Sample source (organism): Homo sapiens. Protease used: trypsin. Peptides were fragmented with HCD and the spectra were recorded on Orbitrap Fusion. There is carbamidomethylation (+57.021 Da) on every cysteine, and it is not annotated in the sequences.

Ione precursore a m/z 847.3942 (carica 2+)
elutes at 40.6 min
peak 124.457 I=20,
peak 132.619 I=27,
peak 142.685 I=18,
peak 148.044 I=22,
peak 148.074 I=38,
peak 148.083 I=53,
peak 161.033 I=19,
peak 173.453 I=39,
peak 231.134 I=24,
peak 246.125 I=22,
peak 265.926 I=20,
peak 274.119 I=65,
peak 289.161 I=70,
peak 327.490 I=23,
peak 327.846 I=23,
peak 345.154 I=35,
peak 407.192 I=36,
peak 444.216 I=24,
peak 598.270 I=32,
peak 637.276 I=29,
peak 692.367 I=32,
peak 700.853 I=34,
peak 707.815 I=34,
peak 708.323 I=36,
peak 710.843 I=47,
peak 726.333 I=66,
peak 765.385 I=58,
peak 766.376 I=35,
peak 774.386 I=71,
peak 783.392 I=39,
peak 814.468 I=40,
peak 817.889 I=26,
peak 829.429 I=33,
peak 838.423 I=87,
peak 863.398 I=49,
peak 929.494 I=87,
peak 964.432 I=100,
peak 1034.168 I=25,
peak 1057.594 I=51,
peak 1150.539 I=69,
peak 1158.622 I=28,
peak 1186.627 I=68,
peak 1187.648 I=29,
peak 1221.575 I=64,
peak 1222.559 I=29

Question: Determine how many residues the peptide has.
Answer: Length: 17 residues.

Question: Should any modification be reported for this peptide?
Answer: No, none to report.

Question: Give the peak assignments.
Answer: 289.161: y3+ +GGR, 598.270: y6+ +HGD, 726.333: y8+ +GA, 863.398: y9+ +H, 964.432: y10+ +T, 1150.539: y12+ +SV, 1221.575: y13+ +A, 710.843: y15++ +AQ, 274.119: b2+ +SW, 345.154: b3+ +A, 708.323: y8-H2O+, 246.125: a2+

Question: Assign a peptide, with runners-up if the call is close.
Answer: SWAQASVTHGAHGDGGR - near certain, 99%

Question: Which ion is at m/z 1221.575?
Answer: Ion y13+ is the peak at m/z 1221.575: the last 13 residues (ASVTHGAHGDGGR), charge 1+.

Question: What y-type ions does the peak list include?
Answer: y3, y6, y8, y9, y10, y12, y13 and y15.